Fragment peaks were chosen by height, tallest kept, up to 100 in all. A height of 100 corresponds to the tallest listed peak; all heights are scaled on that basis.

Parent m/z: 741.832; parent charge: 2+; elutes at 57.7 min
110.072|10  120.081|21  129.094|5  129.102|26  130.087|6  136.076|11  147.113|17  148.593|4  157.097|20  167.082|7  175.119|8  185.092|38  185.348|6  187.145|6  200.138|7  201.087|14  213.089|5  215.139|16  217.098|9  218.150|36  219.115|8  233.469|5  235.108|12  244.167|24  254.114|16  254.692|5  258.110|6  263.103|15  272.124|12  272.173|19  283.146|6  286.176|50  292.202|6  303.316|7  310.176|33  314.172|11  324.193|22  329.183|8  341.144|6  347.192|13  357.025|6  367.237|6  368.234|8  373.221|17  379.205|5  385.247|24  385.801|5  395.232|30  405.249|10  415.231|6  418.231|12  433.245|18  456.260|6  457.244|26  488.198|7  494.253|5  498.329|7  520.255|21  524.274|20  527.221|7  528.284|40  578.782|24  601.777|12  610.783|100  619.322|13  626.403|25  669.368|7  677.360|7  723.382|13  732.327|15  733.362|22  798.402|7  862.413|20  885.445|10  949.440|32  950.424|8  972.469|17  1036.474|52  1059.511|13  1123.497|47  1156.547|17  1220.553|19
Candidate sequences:
#1 FDPSSSENVM(+15.99)TPR: high, 99%
Modified residues: oxidation on M10
Elemental formula: C61H95N17O24S
Share of listed intensity explained: 41%
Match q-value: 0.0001
Observed mass: 1481.649 Da
Fragment annotation: {"imm(F)": 120.081, "y1": 175.119, "a2": 235.108, "internal PSS-H2O": 254.114, "b2": 263.103, "internal PSS": 272.124, "y2": 272.173, "y3": 373.221, "y4-CH4SO": 456.260, "internal PSSSE": 488.198, "y4": 520.255, "y11-CH4SO(2+)": 578.782, "y11-H2O(2+)": 601.777, "y11(2+)": 610.783, "y5": 619.322, "y6-CH4SO": 669.368, "y6": 733.362, "y7": 862.413, "y8-CH4SO": 885.445, "y8": 949.440, "y9-CH4SO": 972.469, "y9": 1036.474, "y10-CH4SO": 1059.511, "y10": 1123.497, "y11": 1220.553}

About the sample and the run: Cleavage enzyme: trypsin. MS/MS fragmentation: HCD.